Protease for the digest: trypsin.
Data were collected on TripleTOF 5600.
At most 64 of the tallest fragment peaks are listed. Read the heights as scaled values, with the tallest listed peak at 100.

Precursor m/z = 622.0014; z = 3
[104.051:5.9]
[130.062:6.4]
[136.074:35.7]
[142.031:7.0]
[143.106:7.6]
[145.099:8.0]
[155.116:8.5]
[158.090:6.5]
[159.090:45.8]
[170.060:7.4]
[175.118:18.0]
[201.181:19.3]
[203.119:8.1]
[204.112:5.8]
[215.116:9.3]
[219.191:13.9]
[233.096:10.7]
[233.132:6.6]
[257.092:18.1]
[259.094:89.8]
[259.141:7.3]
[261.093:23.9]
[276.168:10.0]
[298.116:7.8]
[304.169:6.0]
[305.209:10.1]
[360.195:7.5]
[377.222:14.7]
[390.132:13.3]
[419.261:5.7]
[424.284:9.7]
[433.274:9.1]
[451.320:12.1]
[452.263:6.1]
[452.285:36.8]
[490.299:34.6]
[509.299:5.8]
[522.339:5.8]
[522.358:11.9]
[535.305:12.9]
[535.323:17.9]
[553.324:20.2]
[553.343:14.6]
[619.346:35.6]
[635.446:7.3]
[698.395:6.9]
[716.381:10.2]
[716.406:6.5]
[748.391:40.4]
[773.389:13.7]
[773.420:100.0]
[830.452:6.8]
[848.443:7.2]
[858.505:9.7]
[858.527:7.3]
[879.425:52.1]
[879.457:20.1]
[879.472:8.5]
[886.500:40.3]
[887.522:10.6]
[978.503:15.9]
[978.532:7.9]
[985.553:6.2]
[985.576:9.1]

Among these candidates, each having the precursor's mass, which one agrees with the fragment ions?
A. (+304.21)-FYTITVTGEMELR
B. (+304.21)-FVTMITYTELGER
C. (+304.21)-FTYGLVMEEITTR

Chosen: C ((+304.21)-FTYGLVMEEITTR). Match counts for b and y ions: 3 for A, 2 for B and 13 for C.

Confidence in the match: firm, 99%
Peaks accounted for:
m/z 773.420: b4
m/z 259.094: int. EE
m/z 879.425: y7
m/z 748.391: y6
m/z 886.500: b5
m/z 452.285: b1
m/z 136.074: Y immonium
m/z 619.346: y5
m/z 490.299: y4
m/z 261.093: int. ME
m/z 553.324: b2
m/z 175.118: y1
m/z 535.323: b2-H2O
m/z 978.503: y8
m/z 390.132: int. MEE
m/z 233.096: int. ME-CO
m/z 716.381: b3
m/z 276.168: y2
m/z 424.284: a1
m/z 858.505: a5
m/z 985.576: b6
m/z 360.195: y3-NH3
m/z 259.141: y2-NH3
m/z 698.395: b3-H2O
m/z 158.090: y1-NH3
m/z 104.051: M immonium